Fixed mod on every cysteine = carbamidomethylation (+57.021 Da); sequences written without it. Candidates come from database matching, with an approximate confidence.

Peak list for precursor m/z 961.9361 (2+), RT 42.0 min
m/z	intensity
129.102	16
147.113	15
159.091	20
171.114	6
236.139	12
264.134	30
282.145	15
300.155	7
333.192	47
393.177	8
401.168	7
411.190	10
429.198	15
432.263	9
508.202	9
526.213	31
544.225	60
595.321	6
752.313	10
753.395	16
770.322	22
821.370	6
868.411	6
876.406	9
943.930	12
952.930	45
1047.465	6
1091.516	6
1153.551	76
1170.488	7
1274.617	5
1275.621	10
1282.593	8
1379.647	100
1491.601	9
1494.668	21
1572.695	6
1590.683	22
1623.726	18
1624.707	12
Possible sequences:
1. [Acetyl]-EKEDPEPSTDGTYVWK (prob. 0.99)
Elemental formula: C85H123N19O32; Order taken from the database: P7-T9, G11-T12
Identified fragments: 129.102 is y_1-H2O, 147.113 is y_1, 159.091 is imm(W), 282.145 is b_2-H2O, 300.155 is b_2, 333.192 is y_2, 401.168 is internal PSTD, 411.190 is b_3-H2O, 429.198 is b_3, 432.263 is y_3, 526.213 is b_4-H2O, 544.225 is b_4, 595.321 is y_4, 752.313 is b_6-H2O, 753.395 is y_6, 770.322 is b_6, 868.411 is y_7, 876.406 is y_15^2, 952.930 is prec-H2O^2, 1153.551 is y_10, 1170.488 is b_10, 1282.593 is y_11, 1379.647 is y_12, 1491.601 is b_13, 1494.668 is y_13, 1590.683 is b_14, 1623.726 is y_14

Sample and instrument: The sample was prepared from Homo sapiens. Digestion protease: trypsin. Spectra were acquired by HCD fragmentation.